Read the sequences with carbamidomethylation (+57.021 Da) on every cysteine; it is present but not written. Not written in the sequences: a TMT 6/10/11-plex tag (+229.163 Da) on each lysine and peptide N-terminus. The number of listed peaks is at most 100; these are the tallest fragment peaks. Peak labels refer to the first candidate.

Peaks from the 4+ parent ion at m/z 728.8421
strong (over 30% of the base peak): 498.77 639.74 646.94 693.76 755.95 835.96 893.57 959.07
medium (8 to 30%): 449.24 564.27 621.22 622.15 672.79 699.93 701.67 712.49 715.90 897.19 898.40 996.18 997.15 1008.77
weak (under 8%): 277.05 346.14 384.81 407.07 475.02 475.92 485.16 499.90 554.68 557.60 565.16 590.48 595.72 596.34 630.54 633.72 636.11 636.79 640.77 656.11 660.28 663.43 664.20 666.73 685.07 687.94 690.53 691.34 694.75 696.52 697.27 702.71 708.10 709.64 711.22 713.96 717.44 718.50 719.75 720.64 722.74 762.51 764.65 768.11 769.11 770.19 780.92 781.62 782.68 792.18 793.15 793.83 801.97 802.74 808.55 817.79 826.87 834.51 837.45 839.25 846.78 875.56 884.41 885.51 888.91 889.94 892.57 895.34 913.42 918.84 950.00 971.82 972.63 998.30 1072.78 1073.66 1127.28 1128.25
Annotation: y11++ 646.94, y12++ +M 712.49, y13++ +S 755.95, y14++ +C 835.96, y15++ +D 893.57, y16++ +M 959.07, y16+++ 639.74, y17++ +V 1008.77, y17+++ 672.79, y18++ +E 1072.78, y18+++ 715.90, b3 +DYI 621.22, b4 +F 768.11, b5 +E 897.19, b5++ 449.24, b6 +V 996.18, b7 +M 1127.28, b7++ 564.27, b9++ +DC 701.67, b4 iso1 769.11, b6 iso1 997.15, b7 iso1 1128.25
Interpretation: DYIFEVMDCSMPLIGEHQVEDR
Match confidence: firm, 99%
Calculated monoisotopic mass: 2911.3393 Da
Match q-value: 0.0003
Protein match: Synapsin-2 (Syn2, Q64332)
Protein's organism: Mus musculus
Neutral mass: 2911.339 Da
Order not shown by the fragments: D1-I3, P12-R22

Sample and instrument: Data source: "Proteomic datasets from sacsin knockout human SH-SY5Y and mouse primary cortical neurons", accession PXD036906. The sample material stems from Mus musculus. The sample was digested using trypsin. Precursor fragmentation: CID. The fragment scans are low resolution (about ±0.5 m/z).